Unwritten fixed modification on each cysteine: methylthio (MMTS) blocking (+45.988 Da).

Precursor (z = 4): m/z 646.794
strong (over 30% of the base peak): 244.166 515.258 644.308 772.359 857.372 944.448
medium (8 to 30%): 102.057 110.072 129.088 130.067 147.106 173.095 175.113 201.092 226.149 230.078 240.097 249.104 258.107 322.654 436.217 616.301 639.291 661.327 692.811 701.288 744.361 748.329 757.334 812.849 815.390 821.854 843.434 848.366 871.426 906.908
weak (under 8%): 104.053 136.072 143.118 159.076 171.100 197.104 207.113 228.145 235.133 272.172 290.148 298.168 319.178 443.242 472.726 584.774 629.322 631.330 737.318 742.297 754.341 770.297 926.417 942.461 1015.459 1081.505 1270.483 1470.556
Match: RATGEEQVAEESESHPSEGMAQPK
Confidence: confident
Mods: none
Intensity explained: 64%
Bond coverage: 12 of 23
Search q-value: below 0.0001
Species: Gallus gallus
Measured neutral mass: 2583.147 Da
Order not shown by the fragments: R1-A2, T3-E5, S12-E13, P16-Q22, P23-K24
Annotation: b7 772.359; y2 244.166; y9 944.448; y16 2+ 857.372; b5 515.258; y15 2+ 821.854; Imm-E 102.057; y14 2+ 757.334; y13 2+ 692.811; b8 871.426; Imm-H 110.072; y15-H2O 2+ 812.849; a8 843.434; b6 2+ 322.654; a7 744.361; int. EQ-H2O 240.097; int. EQ 258.107; b8 2+ 436.217; y16-H2O 2+ 848.366; y17 2+ 906.908; y14-H2O 2+ 748.329; b9 942.461; y11 2+ 584.774; y10 1081.505; y9 2+ 472.726; b7-H2O 754.341; b2 228.145; Imm-M 104.053; int. TG 159.076

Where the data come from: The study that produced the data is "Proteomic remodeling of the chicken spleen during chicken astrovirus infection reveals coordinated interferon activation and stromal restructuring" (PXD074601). This sample is of Gallus gallus origin. Enzyme used for proteolysis: trypsin. Acquisition was done on Q Exactive.